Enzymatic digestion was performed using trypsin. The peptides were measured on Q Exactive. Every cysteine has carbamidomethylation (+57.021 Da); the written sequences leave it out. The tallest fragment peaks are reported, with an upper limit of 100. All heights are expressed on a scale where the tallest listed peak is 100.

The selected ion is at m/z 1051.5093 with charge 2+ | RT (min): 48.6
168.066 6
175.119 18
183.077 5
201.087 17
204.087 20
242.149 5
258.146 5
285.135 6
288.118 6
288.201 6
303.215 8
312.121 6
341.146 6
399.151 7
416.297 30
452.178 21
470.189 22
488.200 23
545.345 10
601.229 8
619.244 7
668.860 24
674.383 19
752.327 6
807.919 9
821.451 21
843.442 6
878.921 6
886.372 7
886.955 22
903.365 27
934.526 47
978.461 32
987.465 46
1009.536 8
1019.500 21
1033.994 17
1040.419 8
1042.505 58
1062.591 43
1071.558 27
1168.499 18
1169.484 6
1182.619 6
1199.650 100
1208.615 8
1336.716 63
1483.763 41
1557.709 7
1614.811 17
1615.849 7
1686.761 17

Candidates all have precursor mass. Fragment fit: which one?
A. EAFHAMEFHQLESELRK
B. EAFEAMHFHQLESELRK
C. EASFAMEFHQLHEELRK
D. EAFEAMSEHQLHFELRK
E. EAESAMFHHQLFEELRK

Best fit: E

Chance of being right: 99%
Fragment assignments: b2-H2O at 183.077, b2 at 201.087, int(QL) at 242.149, int(FH) at 285.135, int(AES) at 288.118, y2 at 303.215, b3-H2O at 312.121, b4-H2O at 399.151, y3 at 416.297, b5-H2O at 470.189, b5 at 488.200, y4 at 545.345, b6-H2O at 601.229, b6 at 619.244, y10++ at 668.860, y5 at 674.383, y12++ at 807.919, y6 at 821.451, y13++ at 843.442, y14++ at 886.955, b8 at 903.365, y7 at 934.526, b16++ at 978.461, b9 at 1040.419, prec-H2O++ at 1042.505, y8 at 1062.591, b10 at 1168.499, y9-NH3 at 1182.619, y9 at 1199.650, y10 at 1336.716, y11 at 1483.763, b13 at 1557.709, y12 at 1614.811